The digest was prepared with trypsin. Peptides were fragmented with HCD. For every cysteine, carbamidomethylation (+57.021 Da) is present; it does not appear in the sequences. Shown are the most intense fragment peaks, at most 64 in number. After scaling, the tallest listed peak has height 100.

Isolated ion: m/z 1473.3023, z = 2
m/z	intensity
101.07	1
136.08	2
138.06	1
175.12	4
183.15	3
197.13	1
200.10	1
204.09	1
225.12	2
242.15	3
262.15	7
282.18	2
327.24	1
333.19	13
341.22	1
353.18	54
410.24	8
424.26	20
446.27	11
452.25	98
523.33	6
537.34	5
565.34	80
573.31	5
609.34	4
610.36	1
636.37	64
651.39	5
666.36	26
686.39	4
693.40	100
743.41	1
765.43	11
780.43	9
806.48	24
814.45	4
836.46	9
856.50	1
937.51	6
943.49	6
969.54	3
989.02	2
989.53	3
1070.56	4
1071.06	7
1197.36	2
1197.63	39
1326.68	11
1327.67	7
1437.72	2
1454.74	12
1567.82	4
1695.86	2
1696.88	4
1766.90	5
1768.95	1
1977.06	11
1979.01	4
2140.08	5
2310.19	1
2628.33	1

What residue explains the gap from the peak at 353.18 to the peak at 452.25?
The peaks are 99.07 apart, matching valine (V) with residue mass 99.07.

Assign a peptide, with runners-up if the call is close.
(pyro)-QLQVLAGIYPIAQIQEPYTAVGYLASR
Confidence: firm, 99%
Could also be: none close

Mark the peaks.
175.12 (y1 +R); 262.15 (y2 +S); 333.19 (y3 +A); 446.27 (y4 +L); 609.34 (y5 +Y); 666.36 (y6 +G); 765.43 (y7 +V); 836.46 (y8 +A); 937.51 (y9 +T); 1197.63 (y11 +PY); 1326.68 (y12 +E); 1454.74 (y13 +Q); 1567.82 (y14 +I); 1695.86 (y15 +Q); 1766.90 (y16 +A); 1977.06 (y18 +PI); 989.02 (y18^2); 1070.56 (y19^2 +Y); 225.12 (b2 +(pyro)-QL); 353.18 (b3 +Q); 452.25 (b4 +V); 565.34 (b5 +L); 636.37 (b6 +A); 693.40 (b7 +G); 806.48 (b8 +I); 969.54 (b9 +Y); 197.13 (a2); 424.26 (a4); 537.34 (a5); 200.10 (int AQ); 242.15 (int LQ); 282.18 (int PIA); 341.22 (int LQV); 410.24 (int PIAQ); 523.33 (int PIAQI); 651.39 (int PIAQIQ); 101.07 (Q immonium); 136.08 (Y immonium); 989.53 (y18^2 M+1); 1071.06 (y19^2 M+1)

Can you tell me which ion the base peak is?
m/z 693.40: b7, the first 7 residues (QLQVLAG), charge 1+.